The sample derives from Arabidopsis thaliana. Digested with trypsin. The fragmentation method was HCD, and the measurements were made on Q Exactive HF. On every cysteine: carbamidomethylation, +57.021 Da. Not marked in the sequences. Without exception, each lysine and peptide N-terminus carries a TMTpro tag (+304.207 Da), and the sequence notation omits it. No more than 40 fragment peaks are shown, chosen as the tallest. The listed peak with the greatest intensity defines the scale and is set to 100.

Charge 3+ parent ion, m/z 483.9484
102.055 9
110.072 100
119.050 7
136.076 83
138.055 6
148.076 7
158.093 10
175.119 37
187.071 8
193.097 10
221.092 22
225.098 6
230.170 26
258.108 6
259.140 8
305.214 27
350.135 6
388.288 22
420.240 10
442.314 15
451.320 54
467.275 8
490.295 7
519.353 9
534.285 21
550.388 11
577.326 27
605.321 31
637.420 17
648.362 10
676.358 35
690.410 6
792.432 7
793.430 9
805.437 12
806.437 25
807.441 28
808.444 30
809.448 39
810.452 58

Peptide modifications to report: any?
No.

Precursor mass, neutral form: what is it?
The value is 1448.823 Da, the product of (m/z − 1.00728) and 3.

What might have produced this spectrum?
DNAAHSVK
Posterior probability: 0.99

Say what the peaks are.
451.320: y1, 550.388: y2, 637.420: y3, 420.240: b1, 534.285: b2, 605.321: b3, 676.358: b4, 577.326: a3, 648.362: a4, 110.072: Imm-H, 305.214: tag ion

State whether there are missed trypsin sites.
Zero.

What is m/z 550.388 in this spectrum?
The peak at m/z 550.388 is y2: the last 2 residues (VK), charge 1+.

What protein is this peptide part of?
Threonine--tRNA ligase, mitochondrial 1 (THRRS, O04630), residues 685 to 692 (not unique: other genes encoding it, 3).

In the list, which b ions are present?
b1, b2, b3 and b4.